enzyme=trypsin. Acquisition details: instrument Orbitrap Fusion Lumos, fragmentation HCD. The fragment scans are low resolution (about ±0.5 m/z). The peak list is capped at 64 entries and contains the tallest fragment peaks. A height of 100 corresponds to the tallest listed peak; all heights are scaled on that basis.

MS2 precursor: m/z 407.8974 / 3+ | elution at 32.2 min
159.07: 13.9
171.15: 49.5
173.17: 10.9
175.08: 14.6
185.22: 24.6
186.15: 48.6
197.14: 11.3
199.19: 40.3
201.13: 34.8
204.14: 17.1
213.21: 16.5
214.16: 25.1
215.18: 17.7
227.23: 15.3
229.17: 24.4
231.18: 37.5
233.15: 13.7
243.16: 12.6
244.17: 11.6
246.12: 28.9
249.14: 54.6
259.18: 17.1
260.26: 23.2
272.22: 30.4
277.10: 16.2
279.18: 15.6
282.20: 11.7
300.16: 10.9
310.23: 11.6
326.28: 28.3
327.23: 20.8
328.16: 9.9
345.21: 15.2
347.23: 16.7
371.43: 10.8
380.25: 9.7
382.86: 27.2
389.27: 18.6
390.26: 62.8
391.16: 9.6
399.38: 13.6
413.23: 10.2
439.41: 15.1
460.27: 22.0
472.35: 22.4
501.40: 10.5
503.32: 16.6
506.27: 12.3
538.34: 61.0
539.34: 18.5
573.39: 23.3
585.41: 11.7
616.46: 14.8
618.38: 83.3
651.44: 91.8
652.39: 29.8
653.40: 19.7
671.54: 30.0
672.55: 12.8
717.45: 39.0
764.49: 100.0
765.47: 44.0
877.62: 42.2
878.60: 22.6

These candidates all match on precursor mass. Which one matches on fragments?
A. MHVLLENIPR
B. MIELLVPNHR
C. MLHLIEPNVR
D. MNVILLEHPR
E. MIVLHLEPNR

D

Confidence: secure
Annotated peaks:
- y1, 175.08
- b2, 246.12
- y2, 272.22
- y5++ or y8+++, 326.28
- b3, 345.21
- y6++, 382.86
- y7++, 439.41
- y4, 538.34
- y4 isotope, 539.34
- y5, 651.44
- y5 isotope, 652.39
- y6, 764.49
- y6 isotope, 765.47
- y7, 877.62
- y7 isotope, 878.60